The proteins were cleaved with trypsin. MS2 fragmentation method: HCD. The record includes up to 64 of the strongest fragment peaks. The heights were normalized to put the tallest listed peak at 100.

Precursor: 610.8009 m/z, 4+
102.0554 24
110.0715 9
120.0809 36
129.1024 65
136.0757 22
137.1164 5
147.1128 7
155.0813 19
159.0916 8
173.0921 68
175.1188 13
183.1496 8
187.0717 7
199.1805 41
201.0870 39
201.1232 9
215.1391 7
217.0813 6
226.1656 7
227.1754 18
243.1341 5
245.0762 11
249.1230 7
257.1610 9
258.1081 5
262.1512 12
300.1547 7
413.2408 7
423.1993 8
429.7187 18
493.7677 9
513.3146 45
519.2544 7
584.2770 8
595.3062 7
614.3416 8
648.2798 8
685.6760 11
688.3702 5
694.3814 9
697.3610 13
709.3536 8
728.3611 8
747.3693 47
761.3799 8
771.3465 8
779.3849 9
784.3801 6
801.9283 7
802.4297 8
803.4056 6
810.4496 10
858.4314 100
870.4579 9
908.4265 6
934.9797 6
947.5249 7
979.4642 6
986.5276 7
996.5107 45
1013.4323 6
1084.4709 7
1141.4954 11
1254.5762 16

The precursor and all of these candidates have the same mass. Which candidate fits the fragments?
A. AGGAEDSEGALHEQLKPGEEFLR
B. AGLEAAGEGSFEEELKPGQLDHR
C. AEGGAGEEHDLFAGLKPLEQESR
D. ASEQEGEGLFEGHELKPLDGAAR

The answer is C, AEGGAGEEHDLFAGLKPLEQESR. Matching b and y ions: 2 for A, 1 for B, 18 for C and 2 for D.

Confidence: 0.99
Peak assignments: y1 at 175.1188, y2 at 262.1512, y4 at 519.2544, y6 at 761.3799, y7 at 858.4314, y7^2 at 429.7187, y8 at 986.5276, y8^2 at 493.7677, y11^2 at 614.3416, y14^2 at 801.9283, y15^2 at 870.4579, y16^2 at 934.9797, y18^3 at 685.6760, y19^3 at 709.3536, y20^3 at 728.3611, y21^3 at 747.3693, b2 at 201.0870, b3 at 258.1081, a2 at 173.0921, internal EG at 187.0717, internal LE-CO at 215.1391, internal ES at 217.0813, internal LE at 243.1341, Imm-E at 102.0554, Imm-H at 110.0715, Imm-F at 120.0809, y14^2 iso1 at 802.4297